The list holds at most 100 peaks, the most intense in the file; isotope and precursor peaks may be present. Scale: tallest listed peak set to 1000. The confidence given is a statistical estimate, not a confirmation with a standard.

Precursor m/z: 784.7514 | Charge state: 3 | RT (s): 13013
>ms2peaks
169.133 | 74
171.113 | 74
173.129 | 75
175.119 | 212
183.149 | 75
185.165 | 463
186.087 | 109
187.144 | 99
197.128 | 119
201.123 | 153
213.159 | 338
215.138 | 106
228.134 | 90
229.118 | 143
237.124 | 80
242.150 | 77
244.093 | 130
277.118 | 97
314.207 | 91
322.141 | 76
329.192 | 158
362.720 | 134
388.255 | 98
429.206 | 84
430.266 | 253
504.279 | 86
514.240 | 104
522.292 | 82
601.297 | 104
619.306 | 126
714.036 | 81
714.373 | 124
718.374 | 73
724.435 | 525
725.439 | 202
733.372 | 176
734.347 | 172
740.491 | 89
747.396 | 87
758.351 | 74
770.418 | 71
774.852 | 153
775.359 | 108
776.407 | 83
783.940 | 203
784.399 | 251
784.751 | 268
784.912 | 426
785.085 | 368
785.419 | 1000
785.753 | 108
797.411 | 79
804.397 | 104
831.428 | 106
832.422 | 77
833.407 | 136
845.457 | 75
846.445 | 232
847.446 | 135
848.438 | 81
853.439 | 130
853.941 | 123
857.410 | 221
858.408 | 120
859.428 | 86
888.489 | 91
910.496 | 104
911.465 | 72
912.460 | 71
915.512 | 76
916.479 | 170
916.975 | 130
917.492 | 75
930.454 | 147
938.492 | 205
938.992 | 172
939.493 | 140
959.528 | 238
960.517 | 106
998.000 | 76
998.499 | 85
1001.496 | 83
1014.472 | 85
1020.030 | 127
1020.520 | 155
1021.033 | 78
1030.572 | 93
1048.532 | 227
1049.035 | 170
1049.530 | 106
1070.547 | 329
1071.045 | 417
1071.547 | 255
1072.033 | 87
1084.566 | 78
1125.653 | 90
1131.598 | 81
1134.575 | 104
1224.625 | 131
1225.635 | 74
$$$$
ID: LVTYGIVAGDVTPIEEIGVIGAK with a calcium ion in place of two protons (+37.947 Da) (unlocalised)
Reliability: 40%
Lower-ranked matches: other (60%)
Fragment assignments:
- y(4)+, 388.255
- y(9)+, 915.512
- y(11)+, 1125.653
- y(17)++, 853.439
- y(19)++, 938.492
- y(20)++, 1020.030
- y(21)++, 1070.547
- y(21)+++, 714.036
- b(2)+, 213.159
- b(3)+, 314.207
- y(2)-NH3+, 201.123
- a(2)+, 185.165
- precursor+++, 784.751
- y(21)+++ isotope, 714.373
- precursor+++ isotope, 785.085
- precursor+++ 2nd isotope, 785.419
- precursor+++ 3rd isotope, 785.753
- y(17)++ isotope, 853.941
- y(19)++ isotope, 938.992
- y(19)++ 2nd isotope, 939.493
- y(21)++ isotope, 1071.045
- y(21)++ 2nd isotope, 1071.547

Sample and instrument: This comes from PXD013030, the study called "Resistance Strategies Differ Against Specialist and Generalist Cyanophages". Conditions of this sample: organism: Synechococcus; treatment: cyanophage infection. Enzyme: trypsin. Instrument and fragmentation method: Q Exactive, HCD.